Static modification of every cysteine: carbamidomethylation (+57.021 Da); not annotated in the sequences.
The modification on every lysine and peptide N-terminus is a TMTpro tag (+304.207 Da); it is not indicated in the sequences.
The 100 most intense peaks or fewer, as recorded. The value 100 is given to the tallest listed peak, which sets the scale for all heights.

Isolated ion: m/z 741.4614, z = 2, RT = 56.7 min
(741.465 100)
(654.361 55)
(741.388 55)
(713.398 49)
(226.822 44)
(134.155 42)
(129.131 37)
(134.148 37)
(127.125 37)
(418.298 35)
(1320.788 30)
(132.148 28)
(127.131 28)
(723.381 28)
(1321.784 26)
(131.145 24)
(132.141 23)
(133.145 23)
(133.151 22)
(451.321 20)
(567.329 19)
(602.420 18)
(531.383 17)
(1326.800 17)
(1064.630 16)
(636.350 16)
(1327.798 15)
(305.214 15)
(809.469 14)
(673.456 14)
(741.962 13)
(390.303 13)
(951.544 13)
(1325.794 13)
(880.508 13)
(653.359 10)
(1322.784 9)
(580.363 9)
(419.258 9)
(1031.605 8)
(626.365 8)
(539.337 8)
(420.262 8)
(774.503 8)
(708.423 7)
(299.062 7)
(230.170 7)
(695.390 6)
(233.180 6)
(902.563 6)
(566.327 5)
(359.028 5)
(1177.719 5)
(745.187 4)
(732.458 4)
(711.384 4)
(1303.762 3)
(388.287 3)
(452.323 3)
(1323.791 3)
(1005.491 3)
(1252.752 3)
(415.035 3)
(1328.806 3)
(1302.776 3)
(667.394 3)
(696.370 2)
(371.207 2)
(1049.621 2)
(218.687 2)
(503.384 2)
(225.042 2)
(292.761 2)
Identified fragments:
451.321,y1 +K
580.363,y2 +E
708.423,y3 +Q
809.469,y4 +T
880.508,y5 +A
951.544,y6 +A
1064.630,y7 +I
418.298,b1 +I
531.383,b2 +I
602.420,b3 +A
673.456,b4 +A
774.503,b5 +T
902.563,b6 +Q
1031.605,b7 +E
390.303,a1
503.384,a2
732.458,prec-H2O²⁺
741.465,prec²⁺
305.214,whole tag
127.125,reporter ion
127.131,reporter ion
129.131,reporter ion
131.145,reporter ion
132.141,reporter ion
132.148,reporter ion
133.145,reporter ion
133.151,reporter ion
134.148,reporter ion
134.155,reporter ion
452.323,y1+i
741.962,prec²⁺+i
Putative peptide: IIAATQEK
Estimated probability: 99%
Runners-up: none in contention
Modifications: only the fixed ones | Calculated mass: 1480.9110 Da | Precursor mass error: -1.9 ppm | Cleavages seen: 7 of 7 | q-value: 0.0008 | Protein match: DNA-binding protein (Bd0908, Q6MPE7) | Organism: Bdellovibrio bacteriovorus | Precursor neutral mass: 1480.908 Da | Residues whose order the peaks leave open: none

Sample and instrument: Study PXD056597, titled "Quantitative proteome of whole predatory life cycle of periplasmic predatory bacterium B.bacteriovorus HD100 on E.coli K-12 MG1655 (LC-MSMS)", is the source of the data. Material from Bdellovibrio bacteriovorus HD100 was analysed. Experimental condition: strain: HD100 and K-12 MG1655; material: cell pellet; genotype: wild type; medium: Ca/HEPES buffer. Digest: trypsin. Tandem mass spectra were obtained on Orbitrap Fusion Lumos.